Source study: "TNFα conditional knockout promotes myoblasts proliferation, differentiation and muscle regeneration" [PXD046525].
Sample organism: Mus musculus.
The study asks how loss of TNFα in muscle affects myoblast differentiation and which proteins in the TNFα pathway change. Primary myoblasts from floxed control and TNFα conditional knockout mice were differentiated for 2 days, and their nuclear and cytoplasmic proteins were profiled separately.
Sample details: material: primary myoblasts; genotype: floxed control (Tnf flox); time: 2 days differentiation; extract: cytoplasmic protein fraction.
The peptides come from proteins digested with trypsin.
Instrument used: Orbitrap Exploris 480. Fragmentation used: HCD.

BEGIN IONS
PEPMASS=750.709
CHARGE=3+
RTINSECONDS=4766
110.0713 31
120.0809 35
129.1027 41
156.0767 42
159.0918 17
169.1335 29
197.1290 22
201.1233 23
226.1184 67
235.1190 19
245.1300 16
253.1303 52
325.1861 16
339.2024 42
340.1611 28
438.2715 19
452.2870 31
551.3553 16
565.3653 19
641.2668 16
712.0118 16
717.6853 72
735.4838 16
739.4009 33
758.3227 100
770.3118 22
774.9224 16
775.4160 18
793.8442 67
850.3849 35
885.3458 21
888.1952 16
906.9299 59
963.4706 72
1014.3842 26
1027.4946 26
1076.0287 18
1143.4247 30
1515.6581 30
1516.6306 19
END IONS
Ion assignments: 156.08 y1 +H | 253.13 y2 +P | 340.16 y3 +S | 641.27 y5 +WD | 770.31 y6 +E | 885.35 y7 +D | 1014.38 y8 +E | 1143.42 y9 +E | 1515.66 y12 +PFK | 758.32 y12^2 | 793.84 y13^2 +A | 850.38 y14^2 +I | 906.93 y15^2 +L | 963.47 y16^2 +L | 1027.49 y17^2 +Q | 1076.03 y18^2 +P | 717.69 y18^3 | 197.13 b2 +VP | 325.19 b3 +Q | 438.27 b4 +L | 551.36 b5 +L | 735.48 b7 +IA | 235.12 y2-H2O | 169.13 a2 | 226.12 internal PQ | 245.13 internal PF | 339.20 internal PQL | 452.29 internal PQLL | 110.07 immonium H | 120.08 immonium F | 159.09 immonium W
ID: VPQLLIAPFKEEDEWDSPH [confident]
Chemical formula: C104H152N24O32
Calculated mass: 2249.1004 Da
Intensity explained: 84%
Backbone bonds with an ion: 15 of 18
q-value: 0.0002